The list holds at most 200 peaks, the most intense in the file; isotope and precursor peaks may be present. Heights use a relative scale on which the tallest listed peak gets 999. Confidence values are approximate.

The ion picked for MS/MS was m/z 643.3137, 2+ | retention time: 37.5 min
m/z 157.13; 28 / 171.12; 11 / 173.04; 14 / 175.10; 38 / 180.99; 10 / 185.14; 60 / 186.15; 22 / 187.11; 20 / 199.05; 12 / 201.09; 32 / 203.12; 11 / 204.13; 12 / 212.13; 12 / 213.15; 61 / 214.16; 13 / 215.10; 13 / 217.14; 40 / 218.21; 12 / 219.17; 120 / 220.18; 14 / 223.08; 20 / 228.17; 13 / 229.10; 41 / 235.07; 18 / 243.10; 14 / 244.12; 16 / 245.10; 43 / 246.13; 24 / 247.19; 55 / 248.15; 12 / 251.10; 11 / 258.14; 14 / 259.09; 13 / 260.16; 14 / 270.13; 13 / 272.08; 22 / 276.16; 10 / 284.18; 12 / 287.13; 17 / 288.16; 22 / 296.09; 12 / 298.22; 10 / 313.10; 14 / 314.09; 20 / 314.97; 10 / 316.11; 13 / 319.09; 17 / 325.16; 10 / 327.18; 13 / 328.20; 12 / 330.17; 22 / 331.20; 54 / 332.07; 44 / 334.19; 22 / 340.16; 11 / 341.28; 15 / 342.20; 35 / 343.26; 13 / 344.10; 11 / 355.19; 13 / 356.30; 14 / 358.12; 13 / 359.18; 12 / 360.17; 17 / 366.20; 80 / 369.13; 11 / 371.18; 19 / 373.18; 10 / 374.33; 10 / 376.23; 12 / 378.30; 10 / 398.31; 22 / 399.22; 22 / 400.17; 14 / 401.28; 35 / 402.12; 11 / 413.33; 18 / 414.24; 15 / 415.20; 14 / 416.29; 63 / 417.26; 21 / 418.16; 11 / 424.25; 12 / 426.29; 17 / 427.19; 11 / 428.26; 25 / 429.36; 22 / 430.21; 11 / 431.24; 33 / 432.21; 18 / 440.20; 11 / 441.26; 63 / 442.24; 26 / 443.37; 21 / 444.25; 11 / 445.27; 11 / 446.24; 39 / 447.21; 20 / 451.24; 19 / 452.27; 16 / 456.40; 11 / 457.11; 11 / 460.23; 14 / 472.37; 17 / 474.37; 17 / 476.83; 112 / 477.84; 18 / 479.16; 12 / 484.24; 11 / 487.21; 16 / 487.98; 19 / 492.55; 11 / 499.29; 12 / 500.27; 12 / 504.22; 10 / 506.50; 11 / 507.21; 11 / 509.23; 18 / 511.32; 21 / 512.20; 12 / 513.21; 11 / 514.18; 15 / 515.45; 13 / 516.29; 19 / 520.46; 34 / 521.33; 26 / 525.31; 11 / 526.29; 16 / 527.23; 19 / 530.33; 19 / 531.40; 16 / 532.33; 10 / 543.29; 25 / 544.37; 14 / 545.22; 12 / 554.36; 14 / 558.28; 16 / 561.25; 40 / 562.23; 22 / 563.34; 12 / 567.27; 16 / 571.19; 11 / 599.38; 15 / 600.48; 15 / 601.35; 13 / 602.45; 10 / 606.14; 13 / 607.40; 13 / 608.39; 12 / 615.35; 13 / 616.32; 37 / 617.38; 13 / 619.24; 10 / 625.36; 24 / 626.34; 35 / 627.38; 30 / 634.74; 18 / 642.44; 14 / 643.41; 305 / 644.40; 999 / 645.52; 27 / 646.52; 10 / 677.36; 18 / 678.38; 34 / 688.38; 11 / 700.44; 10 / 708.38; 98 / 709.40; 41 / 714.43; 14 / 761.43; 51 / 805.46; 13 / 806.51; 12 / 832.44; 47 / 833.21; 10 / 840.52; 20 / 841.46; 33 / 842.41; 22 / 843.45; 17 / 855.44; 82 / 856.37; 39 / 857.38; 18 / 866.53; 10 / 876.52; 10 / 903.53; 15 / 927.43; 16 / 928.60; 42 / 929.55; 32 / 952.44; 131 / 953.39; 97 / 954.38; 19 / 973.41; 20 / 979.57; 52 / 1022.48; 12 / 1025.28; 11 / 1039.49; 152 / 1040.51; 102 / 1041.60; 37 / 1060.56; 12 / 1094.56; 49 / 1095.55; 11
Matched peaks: 157.13 -> y(1)-H2O, 175.10 -> y(1), 219.17 -> a(2), 229.10 -> b(2)-H2O, 247.19 -> b(2), 331.20 -> y(3), 334.19 -> b(3), 431.24 -> b(4), 446.24 -> y(4), 476.83 -> y(8)++, 561.25 -> y(5), 708.38 -> y(6), 709.40 -> y(6) isotope, 855.44 -> y(7), 856.37 -> y(7) isotope, 952.44 -> y(8), 953.39 -> y(8) isotope, 1039.49 -> y(9), 1040.51 -> y(9) isotope
Candidate: FVSPFFDDGVR, 0.99
Modified residues: none
Calculated monoisotopic mass: 1284.6139 Da
Mass error: -0.8 ppm
Intensity explained: 22%
Cleavages seen: 8 of 10
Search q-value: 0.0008

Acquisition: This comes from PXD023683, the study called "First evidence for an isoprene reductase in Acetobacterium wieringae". Experimental condition: organism: enrichment culture (Acetobacterium wieringae and Comamonas sp.); material: cells; medium: H2/bicarbonate minimal medium; treatment: no isoprene; time: 10 days. The digest was prepared with trypsin. For these measurements the instrument was Orbitrap Fusion Lumos and fragmentation was done by HCD. Fragment tolerance: 0.5 m/z.